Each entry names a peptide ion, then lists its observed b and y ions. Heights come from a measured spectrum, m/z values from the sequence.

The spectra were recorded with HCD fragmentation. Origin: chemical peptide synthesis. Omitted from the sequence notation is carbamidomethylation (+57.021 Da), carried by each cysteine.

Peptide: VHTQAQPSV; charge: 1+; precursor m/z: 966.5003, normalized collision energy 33
237.135|100 = b2
665.337|97 = b6
537.278|80 = b5
338.182|70 = b3
302.171|42 = y3
466.241|33 = b4
205.118|16 = y2

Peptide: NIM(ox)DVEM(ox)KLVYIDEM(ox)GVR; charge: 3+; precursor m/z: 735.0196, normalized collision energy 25
998.461|100 = y8
988.462|88 = y16^2
722.314|65 = y6
835.398|53 = y7
497.223|41 = b8^2
553.765|40 = b9^2
603.299|36 = b10^2
228.134|27 = b2
499.734|24 = y8^2
1097.530|23 = y9
914.945|22 = y15^2
1205.590|22 = b10
175.119|22 = y1
607.287|19 = y5
684.831|18 = b11^2
1106.522|10 = b9
589.265|9 = b5
993.438|9 = b8
418.203|8 = y7^2
807.897|7 = y13^2
741.373|6 = b12^2
375.170|5 = b3

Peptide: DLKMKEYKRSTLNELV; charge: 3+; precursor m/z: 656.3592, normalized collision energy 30
868.954|100 = b14^2
804.432|27 = b13^2
118.086|25 = y1
925.496|22 = b15^2
229.118|21 = b2
231.170|14 = y2
488.254|13 = b4
747.411|12 = b12^2
745.391|6 = b6
690.869|6 = b11^2

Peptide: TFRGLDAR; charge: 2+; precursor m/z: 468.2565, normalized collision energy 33
246.156|100 = y2
690.357|61 = b6
175.119|20 = y1
531.289|9 = y5
405.224|4 = b3
249.123|3 = b2
761.394|3 = b7
361.183|2 = y3
575.330|2 = b5
417.733|2 = y7^2
462.246|1 = b4
344.198|1 = y6^2
345.682|1 = b6^2

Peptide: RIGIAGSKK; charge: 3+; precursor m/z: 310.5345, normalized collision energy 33
327.214|100 = b3
147.113|44 = y1
440.298|36 = b4
419.261|31 = y4
490.298|23 = y5
275.208|13 = y2
270.192|10 = b2
362.240|8 = y3
245.653|6 = y5^2
210.134|2 = y4^2
511.335|1 = b5
181.624|1 = y3^2

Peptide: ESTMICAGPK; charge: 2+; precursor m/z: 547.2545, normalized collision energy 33
645.339|100 = y6
532.255|85 = y5
776.379|42 = y7
877.427|24 = y8
301.187|22 = y3
372.224|20 = y4
244.166|14 = y2
217.082|8 = b2
318.130|5 = b3
147.113|5 = y1
388.693|4 = y7^2
964.459|4 = y9
323.173|3 = y6^2

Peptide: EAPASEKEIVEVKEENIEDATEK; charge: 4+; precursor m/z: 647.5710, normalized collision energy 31
692.310|100 = y6
147.113|95 = y1
702.846|81 = y12^2
448.240|80 = y4
563.267|74 = y5
919.437|65 = y8
653.312|64 = y11^2
1177.522|63 = y10
805.394|57 = y7
377.203|46 = y3
816.902|40 = y14^2
767.368|39 = y13^2
771.376|38 = b21^3
1048.479|38 = y9
276.155|30 = y2
201.087|26 = b2
713.346|25 = b7
891.941|25 = b16^2
873.444|22 = y15^2
770.399|21 = b14^2
456.209|14 = b5
357.177|13 = b7^2

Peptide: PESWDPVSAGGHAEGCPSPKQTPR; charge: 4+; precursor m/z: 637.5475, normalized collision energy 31
644.983|100 = y19^3
868.910|60 = y17^2
628.806|54 = y11^2
227.103|51 = b2
966.971|42 = y19^2
683.325|41 = y20^3
774.362|37 = y22^3
615.241|30 = b5
789.876|26 = y15^2
314.135|23 = b3
1024.484|22 = y20^2
664.325|22 = y12^2
825.394|22 = y16^2
579.609|22 = y17^3
726.426|18 = y6
732.854|17 = y13^2
918.445|17 = y18^2
817.377|16 = y23^3
745.352|16 = y21^3
910.510|15 = y8
507.912|14 = y14^3
526.920|11 = y15^3
550.599|11 = y16^3
175.119|10 = y1
564.285|10 = y10^2

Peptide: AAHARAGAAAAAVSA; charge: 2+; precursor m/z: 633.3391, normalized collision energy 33
460.246|100 = b11^2
495.765|58 = b12^2
424.728|46 = b10^2
990.523|29 = b12
177.087|13 = y2
389.209|13 = b9^2
919.486|12 = b11
848.449|8 = b10
1089.591|6 = b13
588.815|6 = b14^2
777.411|5 = b9
545.299|4 = b13^2
353.691|3 = b8^2
276.155|2 = y3
280.140|2 = b3
986.538|1 = y12

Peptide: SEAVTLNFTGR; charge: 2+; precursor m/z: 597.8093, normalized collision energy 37
808.431|100 = y7
217.082|93 = b2
288.119|64 = b3
594.299|35 = y5
978.537|35 = y9
707.383|34 = y6
907.500|30 = y8
480.257|11 = y4
333.188|8 = y3
175.119|7 = y1
232.140|4 = y2
387.187|2 = b4
488.235|2 = b5

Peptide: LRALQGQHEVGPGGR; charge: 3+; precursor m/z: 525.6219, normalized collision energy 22
517.281|100 = b9^2
566.815|50 = b10^2
542.305|45 = y6
452.759|35 = b8^2
443.236|33 = y5
404.707|31 = y8^2
671.347|27 = y7
595.325|21 = b11^2
386.215|15 = y4
767.452|8 = b7
497.247|7 = y10^2
653.337|6 = y13^2

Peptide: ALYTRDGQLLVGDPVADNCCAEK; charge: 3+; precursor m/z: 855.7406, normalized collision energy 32
967.361|100 = y8
1163.482|90 = y10
1018.532|88 = b9
905.448|81 = b8
1402.733|71 = b13
1131.616|60 = b10
582.245|58 = y10^2
1335.530|41 = y12
896.324|40 = y7
781.297|37 = y6
509.769|28 = b9^2
1066.429|22 = y9
1230.684|19 = b11
453.227|18 = b8^2
507.223|15 = y4
185.128|14 = b2
667.254|13 = y5
1434.599|12 = y13
1287.706|11 = b12
1278.509|11 = y11
147.113|9 = y1
276.155|7 = y2
347.193|6 = y3
605.341|6 = b5
720.367|4 = b6
777.389|4 = b7
566.311|4 = b10^2
348.192|3 = b3
303.174|3 = b5^2

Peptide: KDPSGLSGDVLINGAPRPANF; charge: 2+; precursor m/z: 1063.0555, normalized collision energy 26
941.495|100 = y19^2
943.474|24 = y9
701.373|22 = y6
1056.558|14 = y10
857.400|13 = b9
1169.643|13 = y11
829.432|12 = y8
598.320|11 = b6
1268.711|9 = y12
1182.636|8 = b12
980.516|7 = b20^2
956.468|7 = b10
244.129|7 = b2
685.352|7 = b7
999.008|7 = y20^2
1069.552|6 = b11
448.219|5 = y4
923.495|5 = b19^2
1440.759|4 = y14
772.410|4 = y7
839.450|4 = b17^2
1527.791|3 = y15
1424.738|3 = b15
428.214|3 = b4
485.235|2 = b5
742.373|2 = b8
1296.679|2 = b13
1383.738|2 = y13
341.182|1 = b3
280.129|1 = y2

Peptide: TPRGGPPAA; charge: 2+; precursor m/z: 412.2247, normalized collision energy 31
283.656|100 = b6^2
469.252|61 = b5
332.182|23 = b7^2
566.305|21 = b6
734.394|10 = b8
258.145|8 = y3
235.130|4 = b5^2
722.394|4 = y8